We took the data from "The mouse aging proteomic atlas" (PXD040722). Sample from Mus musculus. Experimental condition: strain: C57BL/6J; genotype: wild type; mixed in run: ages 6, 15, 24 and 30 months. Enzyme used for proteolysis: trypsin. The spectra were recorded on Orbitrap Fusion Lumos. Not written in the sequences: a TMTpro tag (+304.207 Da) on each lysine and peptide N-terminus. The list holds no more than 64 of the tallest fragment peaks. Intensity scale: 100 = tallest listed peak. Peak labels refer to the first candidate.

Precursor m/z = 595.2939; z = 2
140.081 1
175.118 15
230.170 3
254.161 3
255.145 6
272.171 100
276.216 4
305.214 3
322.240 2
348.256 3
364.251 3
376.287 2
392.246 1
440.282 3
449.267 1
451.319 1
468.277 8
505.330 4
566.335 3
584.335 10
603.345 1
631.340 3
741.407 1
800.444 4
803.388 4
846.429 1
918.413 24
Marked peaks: y1 = 175.118; y2 = 272.171; b1 = 468.277; b2 = 631.340; b4 = 803.388; b5 = 918.413; y2-H2O = 254.161; y2-NH3 = 255.145; a1 = 440.282; a2 = 603.345; cleaved tag = 305.214
Ranking: {"YYGDDPR": 0.98}
Modified residues: only the fixed ones; Theoretical neutral mass: 1188.5736 Da; Share of listed intensity explained: 79%; Organism: Mus musculus